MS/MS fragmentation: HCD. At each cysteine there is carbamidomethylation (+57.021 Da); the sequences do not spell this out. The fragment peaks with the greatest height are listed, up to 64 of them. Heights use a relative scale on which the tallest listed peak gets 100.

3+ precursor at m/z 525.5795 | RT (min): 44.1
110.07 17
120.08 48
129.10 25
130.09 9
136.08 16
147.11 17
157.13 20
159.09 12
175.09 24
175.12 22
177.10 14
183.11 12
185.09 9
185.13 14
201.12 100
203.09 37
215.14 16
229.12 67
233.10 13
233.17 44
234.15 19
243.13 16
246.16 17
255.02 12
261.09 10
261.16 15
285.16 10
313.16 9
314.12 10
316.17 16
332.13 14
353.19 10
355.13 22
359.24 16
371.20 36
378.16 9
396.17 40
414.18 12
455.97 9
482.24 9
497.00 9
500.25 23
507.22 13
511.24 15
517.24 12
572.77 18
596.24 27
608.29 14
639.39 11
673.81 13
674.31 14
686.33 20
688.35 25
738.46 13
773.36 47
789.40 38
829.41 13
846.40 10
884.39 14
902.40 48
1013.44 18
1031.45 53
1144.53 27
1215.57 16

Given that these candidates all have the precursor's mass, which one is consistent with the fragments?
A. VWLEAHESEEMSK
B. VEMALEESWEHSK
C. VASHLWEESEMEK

B, i.e. VEMALEESWEHSK. Tally of matched b and y ions: 2 for A, 14 for B and 1 for C.

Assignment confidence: secure, 99%
Annotation: 201.12 -> a2, 229.12 -> b2, 1031.45 -> y8, 902.40 -> y7, 773.36 -> y6, 203.09 -> internal-MA, 371.20 -> y3, 1144.53 -> y9, 129.10 -> y1-H2O, 175.09 -> internal-MA-CO, 500.25 -> y4, 686.33 -> y5, 157.13 -> internal-AL-CO, 234.15 -> y2, 572.77 -> y9++, 1013.44 -> y8-H2O, 110.07 -> H immonium, 147.11 -> y1, 1215.57 -> y10, 215.14 -> internal-LE-CO, 243.13 -> internal-LE, 316.17 -> internal-MAL, 177.10 -> y3-H2O++, 185.13 -> internal-AL, 608.29 -> y10++, 674.31 -> y11++ isotope, 332.13 -> internal-EMA, 884.39 -> y7-H2O, 233.10 -> internal-EM-CO, 673.81 -> y11++, 507.22 -> y8-H2O++, 159.09 -> W immonium, 261.09 -> internal-EM, 353.19 -> y3-H2O, 314.12 -> internal-EMA-H2O, 482.24 -> y4-H2O, 130.09 -> y1-NH3